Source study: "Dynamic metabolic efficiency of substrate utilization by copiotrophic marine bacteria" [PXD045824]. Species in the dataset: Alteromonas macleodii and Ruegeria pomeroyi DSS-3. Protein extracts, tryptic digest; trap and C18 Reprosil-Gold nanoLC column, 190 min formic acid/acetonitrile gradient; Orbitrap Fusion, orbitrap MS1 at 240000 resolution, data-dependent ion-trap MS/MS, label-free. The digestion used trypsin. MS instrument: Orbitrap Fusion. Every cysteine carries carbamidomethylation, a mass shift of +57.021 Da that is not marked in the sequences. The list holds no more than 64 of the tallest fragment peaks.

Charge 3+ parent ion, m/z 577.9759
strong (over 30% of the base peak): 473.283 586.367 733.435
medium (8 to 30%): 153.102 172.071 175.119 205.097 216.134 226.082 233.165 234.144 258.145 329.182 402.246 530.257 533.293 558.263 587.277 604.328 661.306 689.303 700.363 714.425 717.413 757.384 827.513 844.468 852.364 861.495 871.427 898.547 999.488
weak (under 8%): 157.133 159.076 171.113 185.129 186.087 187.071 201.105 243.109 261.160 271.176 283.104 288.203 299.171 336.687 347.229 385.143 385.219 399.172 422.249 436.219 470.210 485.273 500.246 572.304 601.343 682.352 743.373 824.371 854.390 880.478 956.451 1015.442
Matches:
1. GASKGEGLGNQFLANIR, almost certain
Molecular formula: C74H122N24O24 | Precursor error: -0.3 ppm | Explained intensity: 65% | Cleavages seen: 11 of 16 | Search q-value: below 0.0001 | From protein: Ribosome-binding ATPase YchF (ychF, Q5LV85) | Stretches of unproven order: G1-E6
Interpreted peaks: 175.119 = y1 | 288.203 = y2 | 402.246 = y3 | 473.283 = y4 | 586.367 = y5 | 733.435 = y6 | 861.495 = y7 | 530.257 = b6 | 587.277 = b7 | 700.363 = b8 | 757.384 = b9 | 871.427 = b10 | 436.219 = b10^2+ | 999.488 = b11 | 500.246 = b11^2+ | 271.176 = y2-NH3 | 385.219 = y3-NH3 | 844.468 = y7-NH3 | 682.352 = b8-H2O | 572.304 = prec-NH3^3+ | 157.133 = internal LA-CO | 159.076 = internal AS | 171.113 = internal GL | 172.071 = internal GN | 185.129 = internal LA | 186.087 = internal AN | 187.071 = internal GE | 216.134 = internal SK | 233.165 = internal FL-CO | 243.109 = internal NQ | 261.160 = internal FL | 299.171 = internal LAN